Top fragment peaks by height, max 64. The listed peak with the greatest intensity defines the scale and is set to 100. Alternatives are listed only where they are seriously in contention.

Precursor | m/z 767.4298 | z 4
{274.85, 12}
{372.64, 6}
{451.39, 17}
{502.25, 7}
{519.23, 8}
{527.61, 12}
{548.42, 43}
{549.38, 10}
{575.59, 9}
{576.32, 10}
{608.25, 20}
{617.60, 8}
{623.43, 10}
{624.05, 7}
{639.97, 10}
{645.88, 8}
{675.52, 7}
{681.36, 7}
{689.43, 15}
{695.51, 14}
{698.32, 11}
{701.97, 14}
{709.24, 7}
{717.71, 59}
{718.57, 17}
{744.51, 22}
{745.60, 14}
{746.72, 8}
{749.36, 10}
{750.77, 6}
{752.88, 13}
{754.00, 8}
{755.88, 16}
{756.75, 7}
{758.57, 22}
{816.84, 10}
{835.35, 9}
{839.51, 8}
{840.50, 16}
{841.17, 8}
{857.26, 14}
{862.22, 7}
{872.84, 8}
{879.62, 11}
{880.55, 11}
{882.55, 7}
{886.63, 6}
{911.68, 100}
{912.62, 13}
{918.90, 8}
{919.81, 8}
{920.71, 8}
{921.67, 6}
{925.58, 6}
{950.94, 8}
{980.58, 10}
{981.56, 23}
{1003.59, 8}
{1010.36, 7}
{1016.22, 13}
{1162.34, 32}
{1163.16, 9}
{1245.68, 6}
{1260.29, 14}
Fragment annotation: [(911.68, "b10 2+"), (548.42, "y2"), (1162.34, "b15 2+"), (744.51, "y4"), (451.39, "y1"), (695.51, "b9 2+"), (1260.29, "b17 2+"), (274.85, "y2 2+"), (623.43, "y9 2+"), (549.38, "y2 isotope"), (617.60, "b7 2+"), (839.51, "y10 2+"), (1245.68, "y9"), (886.63, "a4")]
Possible identities:
* [TMTpro]-WFYIDFGGVK[TMTpro]PMGSEPVPK[TMTpro] - probable, 90%
Modifications: a TMTpro tag on the N-terminus, a TMTpro tag on K10 and a TMTpro tag on K19
Backbone bonds with an ion: 6 of 18
From protein: Electrogenic aspartate/glutamate antiporter SLC25A13, mitochondrial (SLC25A13, Q9UJS0)
Organism: Homo sapiens
Neutral mass: 3065.690 Da

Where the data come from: The sample material stems from Homo sapiens. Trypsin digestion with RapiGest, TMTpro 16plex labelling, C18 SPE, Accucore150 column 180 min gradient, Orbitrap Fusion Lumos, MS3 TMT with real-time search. Proteins were cut into peptides with trypsin. Spectra were acquired by CID fragmentation; the instrument was Orbitrap Fusion Lumos. Fragment m/z values are accurate only to about 0.5.